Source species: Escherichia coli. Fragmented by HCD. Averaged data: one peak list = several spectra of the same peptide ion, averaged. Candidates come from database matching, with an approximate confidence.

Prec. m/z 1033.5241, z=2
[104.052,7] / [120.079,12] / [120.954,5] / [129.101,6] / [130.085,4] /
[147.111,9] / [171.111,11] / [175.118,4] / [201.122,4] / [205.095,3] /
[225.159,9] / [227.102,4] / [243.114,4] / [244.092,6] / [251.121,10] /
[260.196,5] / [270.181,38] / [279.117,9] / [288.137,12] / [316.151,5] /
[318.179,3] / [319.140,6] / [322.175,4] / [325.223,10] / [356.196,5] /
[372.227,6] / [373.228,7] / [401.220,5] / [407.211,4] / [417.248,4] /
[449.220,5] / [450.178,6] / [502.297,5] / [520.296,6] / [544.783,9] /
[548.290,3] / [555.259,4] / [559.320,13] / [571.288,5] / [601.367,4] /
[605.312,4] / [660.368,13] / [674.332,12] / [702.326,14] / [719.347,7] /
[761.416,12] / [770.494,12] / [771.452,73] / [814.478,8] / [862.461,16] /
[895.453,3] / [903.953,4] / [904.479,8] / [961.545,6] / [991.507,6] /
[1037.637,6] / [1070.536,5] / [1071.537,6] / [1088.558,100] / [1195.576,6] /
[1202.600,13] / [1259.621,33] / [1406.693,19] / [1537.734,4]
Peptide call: MKIGVMFGNPETTTGGNALK
Estimated probability: 99%
Modified residues: none; Intensity explained: 61%; Bond coverage: 13 of 19; From protein: Protein RecA (recA, P0A7G6); Residues: 198-217
What each peak is: 104.052 is M immonium, 120.079 is F immonium, 129.101 is y_1-H2O, 130.085 is y_1-NH3, 147.111 is y_1, 171.111 is internal IG, 205.095 is internal FG, 227.102 is internal PE, 243.114 is b_2-NH3, 251.121 is internal MF-CO, 260.196 is y_2, 270.181 is internal IGV, 279.117 is internal MF, 288.137 is internal GVM, 319.140 is internal FGN, 356.196 is b_3-NH3, 373.228 is b_3, 401.220 is internal IGVM, 450.178 is internal MFGN, 502.297 is y_5, 544.783 is y_11^2, 559.320 is y_6, 761.416 is y_8, 862.461 is y_9, 991.507 is y_10, 1070.536 is y_11-H2O, 1071.537 is y_11-NH3, 1088.558 is y_11, 1202.600 is y_12, 1259.621 is y_13, 1406.693 is b_13, 1537.734 is y_15